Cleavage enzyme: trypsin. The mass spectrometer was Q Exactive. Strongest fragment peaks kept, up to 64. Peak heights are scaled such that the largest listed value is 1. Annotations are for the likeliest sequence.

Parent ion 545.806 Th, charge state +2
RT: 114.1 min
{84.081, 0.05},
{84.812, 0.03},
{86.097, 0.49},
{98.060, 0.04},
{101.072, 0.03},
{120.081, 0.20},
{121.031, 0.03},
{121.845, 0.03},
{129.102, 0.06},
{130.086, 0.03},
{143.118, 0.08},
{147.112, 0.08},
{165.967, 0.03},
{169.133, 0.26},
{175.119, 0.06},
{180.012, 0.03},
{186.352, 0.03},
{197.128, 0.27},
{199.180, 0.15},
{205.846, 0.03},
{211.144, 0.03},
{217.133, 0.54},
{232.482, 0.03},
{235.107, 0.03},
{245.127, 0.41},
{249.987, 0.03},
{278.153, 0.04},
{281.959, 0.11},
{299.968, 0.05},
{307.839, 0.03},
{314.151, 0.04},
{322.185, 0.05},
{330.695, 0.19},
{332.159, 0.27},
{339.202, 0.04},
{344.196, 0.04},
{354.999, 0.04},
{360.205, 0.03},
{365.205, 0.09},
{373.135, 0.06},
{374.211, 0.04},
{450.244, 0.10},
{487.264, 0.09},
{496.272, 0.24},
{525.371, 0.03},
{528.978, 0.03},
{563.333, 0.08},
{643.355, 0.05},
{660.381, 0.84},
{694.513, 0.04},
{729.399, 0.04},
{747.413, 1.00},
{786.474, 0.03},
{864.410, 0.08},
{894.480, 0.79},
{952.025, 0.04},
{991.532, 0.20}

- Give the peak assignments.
  y1 +R 175.119; y2 +F 322.185; y3 +Q 450.244; y4 +L 563.333; y5 +P 660.381; y5(2+) 330.695; y6 +S 747.413; y6(2+) 374.211; y7 +F 894.480; y8 +P 991.532; y8(2+) 496.272; b2 +VP 197.128; b3 +F 344.196; y5-NH3 643.355; y6-H2O 729.399; y6-H2O(2+) 365.205; y8-H2O(2+) 487.264; a2 169.133; PL internal 211.144; PF-CO internal 217.133; FS internal 235.107; PF internal 245.127; PFS-H2O internal 314.151; PFS internal 332.159; PLQ internal 339.202; Imm-L/I 86.097; Imm-Q 101.072; Imm-F 120.081

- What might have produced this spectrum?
  * VPFSPLQFR (confidence 0.99)

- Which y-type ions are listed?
  y1, y2, y3, y4, y5, y6, y7 and y8.

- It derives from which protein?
  Uncharacterized protein (ECC02_003325, A0A7J6YAK2, Trypanosoma cruzi), residues 487 to 495 (not unique: other genes encoding it, 3).

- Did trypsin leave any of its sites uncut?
  No site was missed.

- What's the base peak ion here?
  The ion at m/z 747.413 is y6, corresponding to the last 6 residues (SPLQFR), charge 1+.